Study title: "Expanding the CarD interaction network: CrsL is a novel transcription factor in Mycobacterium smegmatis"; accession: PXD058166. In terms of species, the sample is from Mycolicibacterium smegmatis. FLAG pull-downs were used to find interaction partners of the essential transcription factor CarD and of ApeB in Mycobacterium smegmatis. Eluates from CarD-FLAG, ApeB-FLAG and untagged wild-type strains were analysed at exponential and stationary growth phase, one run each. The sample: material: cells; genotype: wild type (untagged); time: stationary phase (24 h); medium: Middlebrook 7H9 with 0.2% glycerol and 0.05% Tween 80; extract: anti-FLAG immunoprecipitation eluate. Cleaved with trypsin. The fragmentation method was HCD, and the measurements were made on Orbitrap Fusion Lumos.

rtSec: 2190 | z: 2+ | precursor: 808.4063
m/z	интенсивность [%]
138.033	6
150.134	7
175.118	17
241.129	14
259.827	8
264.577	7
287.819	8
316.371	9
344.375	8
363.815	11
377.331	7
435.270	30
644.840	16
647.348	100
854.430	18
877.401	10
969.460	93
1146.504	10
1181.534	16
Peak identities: 175.118: y1 +R, 435.270: y3 +FL, 647.348: y5 +PD, 877.401: y7 +DD, 1146.504: y10 +GPD, 854.430: b8, 969.460: b9 +D, 1181.534: b11 +PD, 241.129: b2-NH3
Candidates: {"TRVIGPDDDPDFLR": "strong, 90%"}
Modified residues: none
Formula: C70H110N20O24
Precursor mass error: -1.3 ppm
Explained intensity: 78%
Bonds covered: 6 of 13
Protein match: Uncharacterized protein (MSMEG_0976, A0QR40)
Protein positions: 30-43
Protein's organism: Mycolicibacterium smegmatis